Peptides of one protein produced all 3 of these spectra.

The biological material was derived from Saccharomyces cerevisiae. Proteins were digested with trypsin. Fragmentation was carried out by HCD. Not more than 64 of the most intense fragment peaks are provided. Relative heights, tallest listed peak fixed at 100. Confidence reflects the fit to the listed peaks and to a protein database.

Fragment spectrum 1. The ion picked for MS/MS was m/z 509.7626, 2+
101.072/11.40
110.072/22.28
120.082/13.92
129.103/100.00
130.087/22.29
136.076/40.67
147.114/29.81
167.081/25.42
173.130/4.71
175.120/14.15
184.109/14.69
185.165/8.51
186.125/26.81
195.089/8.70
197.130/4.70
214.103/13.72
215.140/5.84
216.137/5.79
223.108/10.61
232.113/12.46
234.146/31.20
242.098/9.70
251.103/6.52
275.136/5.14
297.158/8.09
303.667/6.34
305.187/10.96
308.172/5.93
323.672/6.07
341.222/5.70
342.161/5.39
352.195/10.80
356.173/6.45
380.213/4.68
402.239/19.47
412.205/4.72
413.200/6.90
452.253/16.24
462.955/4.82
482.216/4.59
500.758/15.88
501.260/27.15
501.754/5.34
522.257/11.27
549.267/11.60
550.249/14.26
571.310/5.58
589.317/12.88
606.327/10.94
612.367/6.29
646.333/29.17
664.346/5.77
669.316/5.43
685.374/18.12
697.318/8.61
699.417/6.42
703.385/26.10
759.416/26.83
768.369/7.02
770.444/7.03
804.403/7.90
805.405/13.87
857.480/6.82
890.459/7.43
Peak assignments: 147.114 -> y1, 234.146 -> y2, 305.187 -> y3, 452.253 -> y4, 589.317 -> y5, 646.333 -> y6, 323.672 -> y6(2+), 759.416 -> y7, 380.213 -> y7(2+), 890.459 -> y8, 129.103 -> y1-18, 130.087 -> y1-17, 216.137 -> y2-18, 242.098 -> b2-18, 412.205 -> b4-18, 549.267 -> b5-18, 550.249 -> b5-17, 275.136 -> b5-18(2+), 697.318 -> b6-17, 101.072 -> a1, 232.113 -> a2, 500.758 -> p-18(2+), 308.172 -> int(LGH), 356.173 -> int(HFA), 110.072 -> immonium H, 120.082 -> immonium F
Best candidate: QMLGHFASK
Certainty: 0.99
Could also be: nothing close

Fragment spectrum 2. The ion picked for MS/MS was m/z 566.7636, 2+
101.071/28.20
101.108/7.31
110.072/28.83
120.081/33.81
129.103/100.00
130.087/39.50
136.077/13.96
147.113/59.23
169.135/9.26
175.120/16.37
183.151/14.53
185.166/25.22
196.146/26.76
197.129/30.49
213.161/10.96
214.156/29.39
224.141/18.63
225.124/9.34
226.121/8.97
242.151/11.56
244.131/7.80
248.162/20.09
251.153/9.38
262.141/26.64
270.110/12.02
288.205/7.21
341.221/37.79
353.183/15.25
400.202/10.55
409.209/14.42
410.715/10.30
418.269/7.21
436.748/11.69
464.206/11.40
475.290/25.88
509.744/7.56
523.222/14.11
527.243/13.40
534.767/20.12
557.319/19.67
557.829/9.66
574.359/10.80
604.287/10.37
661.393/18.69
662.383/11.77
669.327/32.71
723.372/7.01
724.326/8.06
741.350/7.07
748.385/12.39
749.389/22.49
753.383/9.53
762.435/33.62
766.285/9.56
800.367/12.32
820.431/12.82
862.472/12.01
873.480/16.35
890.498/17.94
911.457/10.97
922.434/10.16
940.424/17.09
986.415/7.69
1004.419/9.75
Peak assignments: 147.113 -> y1, 262.141 -> y2, 409.209 -> y3, 669.327 -> y5, 800.367 -> y6, 1004.419 -> y8, 464.206 -> b4, 724.326 -> b6, 986.415 -> b8, 129.103 -> y1-18, 130.087 -> y1-17, 244.131 -> y2-18, 940.424 -> y8-64, 400.202 -> b4-64, 101.108 -> a1, 534.767 -> p-64(2+), 523.222 -> int(PYFD), 120.081 -> immonium F, 136.077 -> immonium Y
Best candidate: KGM[Oxidation]MPYFDK
Certainty: 0.90
Could also be: KGMM[Oxidation]PYFDK, 0.05
Probable second peptide in the scan: QLQTSVGGLTK [z=2] - 242.151 -> b2, 248.162 -> y2, 418.269 -> y4, 475.290 -> y5, 574.359 -> y6, 661.393 -> y7, 762.435 -> y8, 890.498 -> y9

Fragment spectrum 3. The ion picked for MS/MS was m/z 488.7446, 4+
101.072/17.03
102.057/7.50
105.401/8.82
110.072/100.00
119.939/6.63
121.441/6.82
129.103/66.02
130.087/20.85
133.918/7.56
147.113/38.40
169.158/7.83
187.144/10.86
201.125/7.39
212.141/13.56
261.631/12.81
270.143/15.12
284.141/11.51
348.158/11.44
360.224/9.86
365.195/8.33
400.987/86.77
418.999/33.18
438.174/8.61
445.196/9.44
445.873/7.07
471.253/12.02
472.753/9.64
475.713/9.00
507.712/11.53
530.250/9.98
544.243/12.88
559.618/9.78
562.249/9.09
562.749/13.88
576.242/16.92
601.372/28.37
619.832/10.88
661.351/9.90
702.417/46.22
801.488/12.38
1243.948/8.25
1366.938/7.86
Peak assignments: 147.113 -> y1, 360.224 -> y3, 601.372 -> y5, 702.417 -> y6, 801.488 -> y7, 619.832 -> y11(2+), 559.618 -> y15(3+), 284.141 -> b5(2+), 507.712 -> b9(2+), 576.242 -> b10(2+), 129.103 -> y1-18, 130.087 -> y1-17, 212.141 -> b2-64, 201.125 -> int(VT), 438.174 -> int(GNEH), 101.072 -> immonium Q, 102.057 -> immonium E, 110.072 -> immonium H
Best candidate: KM[Oxidation]PGHM[Oxidation]GNEHVTIQNVK
Certainty: 0.98
Could also be: nothing close

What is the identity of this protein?
Large ribosomal subunit protein uL3m (MRPL9, P31334).

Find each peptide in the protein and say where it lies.
KGMMPYFDK (66-74), QMLGHFASK (121-129), KMPGHMGNEHVTIQNVK (219-235).

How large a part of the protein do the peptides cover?
Of 269 residues, they cover 35 (13%).